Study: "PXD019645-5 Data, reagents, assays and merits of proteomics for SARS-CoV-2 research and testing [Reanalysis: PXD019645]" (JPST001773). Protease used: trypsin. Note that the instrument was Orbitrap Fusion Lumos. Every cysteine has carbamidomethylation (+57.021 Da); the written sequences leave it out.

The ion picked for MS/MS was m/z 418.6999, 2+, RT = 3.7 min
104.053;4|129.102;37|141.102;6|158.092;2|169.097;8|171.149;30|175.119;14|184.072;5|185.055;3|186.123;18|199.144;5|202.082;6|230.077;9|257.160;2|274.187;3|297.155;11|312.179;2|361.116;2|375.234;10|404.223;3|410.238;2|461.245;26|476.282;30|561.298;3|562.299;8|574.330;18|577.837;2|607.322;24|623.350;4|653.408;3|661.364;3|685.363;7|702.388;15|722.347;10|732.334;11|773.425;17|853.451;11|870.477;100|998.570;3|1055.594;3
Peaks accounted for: 104.053 = imm(M) | 158.092 = y1-NH3 | 175.119 = y1 | 202.082 = a2 | 230.077 = b2 | 257.160 = y2-NH3 | 274.187 = y2 | 361.116 = b3 | 375.234 = y3 | 476.282 = y4 | 607.322 = y5 | 722.347 = y6
Possible peptides:
#1 NDMTTVR | secure
Modified residues: none
Molecular formula: C32H57N11O13S
Calculated monoisotopic mass: 835.3858 Da
Precursor mass error: -0.7 ppm
Explained intensity: 24%
Order not shown by the fragments: none